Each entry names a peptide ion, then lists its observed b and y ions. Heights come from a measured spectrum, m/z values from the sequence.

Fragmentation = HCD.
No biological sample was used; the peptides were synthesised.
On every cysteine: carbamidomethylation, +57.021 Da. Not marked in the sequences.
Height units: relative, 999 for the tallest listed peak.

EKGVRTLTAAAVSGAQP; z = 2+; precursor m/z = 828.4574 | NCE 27
116.071 40 y1+
244.129 90 y2+
315.166 30 y3+
372.188 20 y4+
459.220 60 y5+
514.298 40 b10++
549.817 210 b11++
558.288 10 y6+
599.351 200 b12++
621.844 20 y13++
629.325 10 y7+
642.867 110 b13++
671.383 170 b6+
706.896 380 b15++
770.926 999 b16++
784.468 40 b7+
885.515 20 b8+
956.552 50 b9+
1027.589 90 b10+
1098.627 140 b11+
1197.695 280 b12+
1284.727 60 b13+
1341.749 40 y14+
1412.786 170 b15+
1540.844 20 b16+

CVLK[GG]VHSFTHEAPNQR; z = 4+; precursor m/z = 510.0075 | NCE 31
175.119 50 y1+
257.640 270 y4++
260.106 220 b2+
293.159 30 y5++
303.178 20 y2+
373.190 30 b3+
417.220 80 y3+
426.210 110 y7++
441.892 90 b10+++
474.901 50 y12+++
476.733 50 y8++
484.907 140 b11+++
508.586 70 b12+++
514.273 889 y4+
550.268 40 y9++
555.613 230 y13+++
585.310 480 y5+
593.308 999 y14+++
593.784 200 y10++
615.328 20 b4+
626.331 120 y15+++
662.313 290 y11++
711.847 310 y12++
714.353 280 y6+
726.856 30 b11++
762.375 20 b12++
832.916 80 y13++
851.412 40 y7+
952.460 20 y8+
1099.528 10 y9+
1186.604 20 b9+

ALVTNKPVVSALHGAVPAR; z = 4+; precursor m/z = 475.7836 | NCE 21
185.128 150 b2+
284.197 20 b3+
354.201 20 y7++
425.251 20 y13+++
489.778 30 y10++
505.963 30 y15+++
539.312 30 y11++
539.646 320 y16+++
570.336 30 y6+
572.669 999 y17+++
610.363 30 y18+++
637.372 90 y13++

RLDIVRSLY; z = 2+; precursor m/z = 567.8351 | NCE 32
182.081 280 y1+
270.192 90 b2+
295.165 100 y2+
377.240 460 b6++
385.219 909 b3+
420.756 280 b7++
477.298 330 b8++
498.303 230 b4+
538.298 150 y4+
597.372 240 b5+
637.367 120 y5+
750.451 999 y6+
865.478 420 y7+
978.562 370 y8+

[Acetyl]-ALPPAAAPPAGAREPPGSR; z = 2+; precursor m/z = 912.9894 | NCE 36
175.119 210 y1+
227.139 160 b2+
262.151 10 y2+
324.192 160 b3+
416.225 50 y4+
421.245 20 b4+
492.282 50 b5+
513.278 999 y5+
547.789 20 y11++
563.319 40 b6+
596.315 420 y12++
631.834 100 y13++
642.321 50 y6+
667.352 40 y14++
702.871 20 y15++
751.397 110 y16++
782.418 20 b17++
799.924 929 y17++
856.466 70 y18++
1094.570 30 y11+
1183.658 60 b13+
1191.623 180 y12+
1262.660 60 y13+
1312.701 140 b14+
1333.697 30 y14+
1501.787 90 y16+
1598.840 20 y17+